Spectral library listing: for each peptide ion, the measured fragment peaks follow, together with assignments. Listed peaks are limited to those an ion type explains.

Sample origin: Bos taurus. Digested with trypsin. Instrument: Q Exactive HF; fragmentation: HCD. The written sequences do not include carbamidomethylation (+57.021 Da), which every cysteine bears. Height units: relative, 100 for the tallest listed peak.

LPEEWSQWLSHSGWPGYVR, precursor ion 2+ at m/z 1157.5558
[175.119, 35] (y1)
[211.143, 14] (b2)
[469.232, 16] (b4)
[542.224, 21] (int(PEEW))
[591.328, 100] (y5)
[627.314, 23] (a5)
[655.311, 17] (b5)
[834.421, 35] (y7)
[921.449, 33] (y8)
[1058.520, 33] (y9)
[1145.553, 59] (y10)
[1148.549, 20] (parent-H2O^2)
[1258.632, 25] (y11)
[1444.708, 27] (y12)
[1572.742, 15] (y13)
[1659.777, 17] (y14)
[1723.780, 15] (b14)
[2022.953, 14] (b17-H2O)
Posterior probability: 99%

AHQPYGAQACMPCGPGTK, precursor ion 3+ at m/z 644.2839
[209.103, 10] (b2)
[337.162, 16] (b3)
[459.255, 13] (y5)
[654.297, 12] (b6)
[716.342, 100] (y7)
[725.335, 14] (b7)
[847.386, 19] (y8)
[1007.411, 18] (y9)
[1078.444, 15] (y10)
Posterior probability: 99%